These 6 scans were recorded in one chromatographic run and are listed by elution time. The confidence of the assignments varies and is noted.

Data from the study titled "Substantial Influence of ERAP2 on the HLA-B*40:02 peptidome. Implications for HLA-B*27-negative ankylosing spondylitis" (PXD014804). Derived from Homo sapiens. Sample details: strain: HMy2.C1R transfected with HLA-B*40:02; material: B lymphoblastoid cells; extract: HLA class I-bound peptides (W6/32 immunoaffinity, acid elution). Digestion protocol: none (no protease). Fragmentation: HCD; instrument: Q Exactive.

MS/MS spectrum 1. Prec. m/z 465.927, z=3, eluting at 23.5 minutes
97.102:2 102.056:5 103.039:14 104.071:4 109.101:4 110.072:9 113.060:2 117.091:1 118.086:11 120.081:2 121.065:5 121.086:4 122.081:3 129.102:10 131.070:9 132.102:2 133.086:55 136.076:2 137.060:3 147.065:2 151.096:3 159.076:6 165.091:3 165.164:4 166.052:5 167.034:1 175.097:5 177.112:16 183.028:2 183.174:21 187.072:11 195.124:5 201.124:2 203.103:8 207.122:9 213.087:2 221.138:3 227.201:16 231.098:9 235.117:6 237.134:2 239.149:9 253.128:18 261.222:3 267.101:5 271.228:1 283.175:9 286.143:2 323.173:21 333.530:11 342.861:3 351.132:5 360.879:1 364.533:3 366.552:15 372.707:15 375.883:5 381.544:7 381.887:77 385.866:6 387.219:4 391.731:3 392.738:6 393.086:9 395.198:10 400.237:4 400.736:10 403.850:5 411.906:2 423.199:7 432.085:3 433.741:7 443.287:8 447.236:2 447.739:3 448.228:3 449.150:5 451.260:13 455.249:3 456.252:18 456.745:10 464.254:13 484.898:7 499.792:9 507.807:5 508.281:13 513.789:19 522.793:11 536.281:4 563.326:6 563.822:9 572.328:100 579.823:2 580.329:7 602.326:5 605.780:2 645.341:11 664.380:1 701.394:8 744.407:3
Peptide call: unassigned

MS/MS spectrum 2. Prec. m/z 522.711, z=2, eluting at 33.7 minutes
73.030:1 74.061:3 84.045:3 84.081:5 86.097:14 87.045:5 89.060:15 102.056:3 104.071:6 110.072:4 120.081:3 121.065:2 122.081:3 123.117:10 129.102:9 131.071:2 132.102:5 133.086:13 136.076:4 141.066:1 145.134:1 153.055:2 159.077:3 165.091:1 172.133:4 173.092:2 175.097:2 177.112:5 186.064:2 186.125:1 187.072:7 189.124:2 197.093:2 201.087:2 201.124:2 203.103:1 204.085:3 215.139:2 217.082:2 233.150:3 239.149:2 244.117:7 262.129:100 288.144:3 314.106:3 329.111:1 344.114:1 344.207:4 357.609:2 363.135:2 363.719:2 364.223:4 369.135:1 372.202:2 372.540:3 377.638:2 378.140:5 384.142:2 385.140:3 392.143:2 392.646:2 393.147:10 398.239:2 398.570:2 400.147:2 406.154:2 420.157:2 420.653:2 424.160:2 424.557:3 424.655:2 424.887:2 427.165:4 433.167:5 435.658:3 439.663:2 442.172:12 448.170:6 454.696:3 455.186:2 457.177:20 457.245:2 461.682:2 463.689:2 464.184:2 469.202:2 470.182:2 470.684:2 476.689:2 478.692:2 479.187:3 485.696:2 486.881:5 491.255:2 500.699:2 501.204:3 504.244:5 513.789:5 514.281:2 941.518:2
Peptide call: unassigned

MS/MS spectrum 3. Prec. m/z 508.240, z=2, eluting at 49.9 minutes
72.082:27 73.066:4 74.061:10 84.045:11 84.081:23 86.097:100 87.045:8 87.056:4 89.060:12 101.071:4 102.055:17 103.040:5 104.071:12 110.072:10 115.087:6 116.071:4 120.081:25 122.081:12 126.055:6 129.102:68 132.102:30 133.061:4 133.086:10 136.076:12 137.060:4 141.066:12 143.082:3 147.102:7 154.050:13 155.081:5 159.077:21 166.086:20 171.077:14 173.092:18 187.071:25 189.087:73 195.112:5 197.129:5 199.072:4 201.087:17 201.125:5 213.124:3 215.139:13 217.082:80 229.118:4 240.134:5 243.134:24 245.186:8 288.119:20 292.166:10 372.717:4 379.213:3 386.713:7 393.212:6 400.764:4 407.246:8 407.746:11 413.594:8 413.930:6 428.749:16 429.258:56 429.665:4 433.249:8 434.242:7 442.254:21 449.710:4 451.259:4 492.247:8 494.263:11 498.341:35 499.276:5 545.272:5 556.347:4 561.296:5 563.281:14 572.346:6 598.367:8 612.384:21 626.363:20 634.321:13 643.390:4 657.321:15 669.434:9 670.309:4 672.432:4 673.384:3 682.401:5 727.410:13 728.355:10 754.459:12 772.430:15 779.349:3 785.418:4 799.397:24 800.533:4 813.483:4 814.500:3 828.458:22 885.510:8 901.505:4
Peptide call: SEAAYKEAF (confidence 99%)
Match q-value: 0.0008
Annotated peaks:
- imm. E-H2O, 84.045
- imm. K-NH3, 84.081
- imm. E, 102.055
- imm. F, 120.081
- imm. Y, 136.076
- y1, 166.086
- a2, 189.087
- b2-H2O, 199.072
- b2, 217.082
- b3, 288.119
- int AAYK, 434.242
- int AYKE, 492.247
- y4, 494.263
- y5, 657.321
- y6, 728.355
- b7, 779.349
- y7, 799.397
Probable co-eluting peptide: GETDNPRLL (2+, m/z 507.76): y1 132.102, b2 187.071, y2 245.186, y4 498.341, y5 612.384, y6 727.410, y7 828.458

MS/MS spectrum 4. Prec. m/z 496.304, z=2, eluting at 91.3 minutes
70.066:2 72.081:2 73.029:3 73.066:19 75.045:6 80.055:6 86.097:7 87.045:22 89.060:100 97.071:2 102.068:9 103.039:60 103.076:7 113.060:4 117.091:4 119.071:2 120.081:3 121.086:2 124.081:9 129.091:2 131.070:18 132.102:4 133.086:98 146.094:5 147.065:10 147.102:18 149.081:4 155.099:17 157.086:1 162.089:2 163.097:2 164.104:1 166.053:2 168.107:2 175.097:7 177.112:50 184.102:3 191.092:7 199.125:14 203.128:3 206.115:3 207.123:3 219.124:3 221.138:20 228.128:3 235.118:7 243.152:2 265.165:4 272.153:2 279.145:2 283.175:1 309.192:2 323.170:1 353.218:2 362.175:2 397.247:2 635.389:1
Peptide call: unknown

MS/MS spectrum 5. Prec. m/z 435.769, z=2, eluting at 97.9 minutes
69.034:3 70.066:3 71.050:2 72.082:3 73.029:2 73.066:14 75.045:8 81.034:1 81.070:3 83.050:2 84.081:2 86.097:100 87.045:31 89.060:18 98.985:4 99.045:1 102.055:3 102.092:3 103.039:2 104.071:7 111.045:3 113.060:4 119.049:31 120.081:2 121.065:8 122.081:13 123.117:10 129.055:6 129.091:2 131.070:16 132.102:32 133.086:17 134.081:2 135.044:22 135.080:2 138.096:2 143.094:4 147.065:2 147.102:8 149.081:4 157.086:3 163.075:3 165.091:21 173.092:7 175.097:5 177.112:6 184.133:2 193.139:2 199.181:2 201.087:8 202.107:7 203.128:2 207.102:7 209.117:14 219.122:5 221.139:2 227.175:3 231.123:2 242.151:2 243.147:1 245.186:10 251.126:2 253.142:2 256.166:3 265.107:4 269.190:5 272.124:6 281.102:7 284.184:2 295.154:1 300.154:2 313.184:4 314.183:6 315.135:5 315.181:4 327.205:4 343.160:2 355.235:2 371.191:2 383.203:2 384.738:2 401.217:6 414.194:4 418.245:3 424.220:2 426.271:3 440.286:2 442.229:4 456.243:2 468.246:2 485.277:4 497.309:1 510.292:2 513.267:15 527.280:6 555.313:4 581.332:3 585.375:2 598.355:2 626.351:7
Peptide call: AEAVAALLL (confidence 95%)
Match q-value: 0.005
Annotated peaks:
- imm. V, 72.082
- imm. L/I, 86.097
- imm. E, 102.055
- y1, 132.102
- a2, 173.092
- b2, 201.087
- y2-H2O, 227.175
- int AVA, 242.151
- y2, 245.186
- int AAL, 256.166
- b3, 272.124
- int EAV, 300.154
- int VAAL, 355.235
- b4, 371.191
- b5-H2O, 424.220
- b5, 442.229
- b6, 513.267
- a7, 598.355
- b7, 626.351

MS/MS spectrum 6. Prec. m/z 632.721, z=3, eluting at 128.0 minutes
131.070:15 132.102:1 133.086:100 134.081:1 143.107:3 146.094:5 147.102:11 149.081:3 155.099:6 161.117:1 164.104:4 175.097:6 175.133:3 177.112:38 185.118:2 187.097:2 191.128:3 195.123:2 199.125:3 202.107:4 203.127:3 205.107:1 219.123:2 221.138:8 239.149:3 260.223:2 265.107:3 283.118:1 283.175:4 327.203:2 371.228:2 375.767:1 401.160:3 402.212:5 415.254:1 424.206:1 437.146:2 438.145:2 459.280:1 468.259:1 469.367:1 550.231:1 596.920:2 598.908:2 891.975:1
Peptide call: none found